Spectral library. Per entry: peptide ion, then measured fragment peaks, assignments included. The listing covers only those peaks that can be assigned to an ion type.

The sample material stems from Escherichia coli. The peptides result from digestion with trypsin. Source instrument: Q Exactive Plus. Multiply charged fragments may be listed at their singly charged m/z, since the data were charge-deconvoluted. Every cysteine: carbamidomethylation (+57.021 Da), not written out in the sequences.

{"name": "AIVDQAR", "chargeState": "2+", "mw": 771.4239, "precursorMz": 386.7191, "msms": [[157.134, 69, "a2"], [175.120, 6, "y1"], [185.129, 21, "b2"], [185.165, 9, "int. IV-28"], [213.160, 2, "int. IV"], [246.156, 2, "y2"], [294.659, 2, "y5^2+"], [343.161, 1, "int. VDQ"], [356.207, 1, "y3-18"], [357.188, 2, "y3-17"], [374.215, 22, "y3"], [489.242, 30, "y4"], [571.281, 1, "y5-17"], [588.310, 100, "y5"], [701.393, 1, "y6"]]}
Assignment confidence: high